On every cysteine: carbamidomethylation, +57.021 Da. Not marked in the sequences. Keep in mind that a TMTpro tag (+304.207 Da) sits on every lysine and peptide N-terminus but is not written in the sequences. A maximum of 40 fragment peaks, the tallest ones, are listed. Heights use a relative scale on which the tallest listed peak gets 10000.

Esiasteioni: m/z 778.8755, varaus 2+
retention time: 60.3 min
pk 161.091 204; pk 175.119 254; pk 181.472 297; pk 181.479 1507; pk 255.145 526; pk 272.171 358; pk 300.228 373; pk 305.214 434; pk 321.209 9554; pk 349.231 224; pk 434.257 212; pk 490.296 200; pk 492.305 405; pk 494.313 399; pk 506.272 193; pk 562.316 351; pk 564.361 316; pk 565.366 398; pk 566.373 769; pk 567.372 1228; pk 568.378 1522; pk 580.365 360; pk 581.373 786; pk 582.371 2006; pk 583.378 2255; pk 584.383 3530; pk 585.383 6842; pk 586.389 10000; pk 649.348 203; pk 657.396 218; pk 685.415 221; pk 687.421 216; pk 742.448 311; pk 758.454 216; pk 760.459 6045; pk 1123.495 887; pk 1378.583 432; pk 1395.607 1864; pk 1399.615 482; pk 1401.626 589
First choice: EGASQNCSFPR
Assignment confidence: highly likely
Next best: none
Modified residues: only the fixed ones | Calculated monoisotopic mass: 1555.7374 Da | Precursor mass error: -0.6 ppm | Share of listed intensity explained: 6% | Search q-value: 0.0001 | Protein's organism: Mus musculus | Precursor neutral mass: 1555.736 Da
Explained peaks: 175.12 = y1, 255.15 = y2-NH3, 272.17 = y2, 305.21 = intact tag, 434.26 = b1, 506.27 = y4, 562.32 = b3, 649.35 = b4, 1123.50 = y10

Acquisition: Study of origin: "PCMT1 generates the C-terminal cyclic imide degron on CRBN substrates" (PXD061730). Species listed for the study: Homo sapiens and Mus musculus. The sample: run type: fraction series; material: hippocampus; tmt channels: wild type and Crbn knockout mice (4 each); fraction: 14. Protease: trypsin. The instrument in this experiment was Orbitrap Eclipse; ions were fragmented by HCD.